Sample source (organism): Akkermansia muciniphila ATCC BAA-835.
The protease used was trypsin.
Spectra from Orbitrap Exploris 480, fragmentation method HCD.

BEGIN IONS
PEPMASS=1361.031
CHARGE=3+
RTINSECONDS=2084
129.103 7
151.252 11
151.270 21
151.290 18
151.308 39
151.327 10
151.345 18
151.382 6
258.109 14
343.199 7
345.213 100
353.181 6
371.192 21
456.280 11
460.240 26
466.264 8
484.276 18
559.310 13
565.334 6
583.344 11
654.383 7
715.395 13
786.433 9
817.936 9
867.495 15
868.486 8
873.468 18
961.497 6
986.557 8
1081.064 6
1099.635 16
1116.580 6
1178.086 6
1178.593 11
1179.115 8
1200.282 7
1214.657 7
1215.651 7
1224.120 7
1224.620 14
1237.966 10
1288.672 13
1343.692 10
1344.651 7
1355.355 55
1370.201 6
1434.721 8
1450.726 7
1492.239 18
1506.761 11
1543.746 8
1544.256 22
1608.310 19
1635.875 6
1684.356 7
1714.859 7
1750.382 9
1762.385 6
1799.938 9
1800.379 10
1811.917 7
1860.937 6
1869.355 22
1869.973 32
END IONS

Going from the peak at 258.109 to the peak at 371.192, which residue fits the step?
Observed 113.083, residue mass 113.084, matched to leucine or isoleucine (L/I).

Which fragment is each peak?
y3 +PTK = 345.213, y4 +D = 460.240, y5 +V = 559.310, y7 +GV = 715.395, y8 +A = 786.433, y9 +S = 873.468, y10 +L = 986.557, y11 +L = 1099.635, y12 +D = 1214.657, y13 +E = 1343.692, y14 +Y = 1506.761, y15 2+ +K = 817.936, y18 2+ +ATD = 961.497, y22 2+ = 1178.086, y29 2+ = 1543.746, b3 +EGA = 258.109, b4 +L = 371.192, b5 +I = 484.276, b6 +V = 583.344, b7 +A = 654.383, b9 +NV = 867.495, b24 2+ = 1224.120, y1-H2O = 129.103, b4-H2O = 353.181, b5-H2O = 466.264, b6-H2O = 565.334, a4 = 343.199, a5 = 456.280, parent-NH3 3+ = 1355.355, y22 2+ M+1 = 1178.593, y12 M+1 = 1215.651, b24 2+ M+1 = 1224.620, y29 2+ M+1 = 1544.256

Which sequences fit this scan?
{"EGALIVANVKGMKNTAEGYNVATDKYEDLLSAGVVDPTK": "very strong, 99%"}

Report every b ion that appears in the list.
b3, b4, b5, b6, b7, b9 and b24.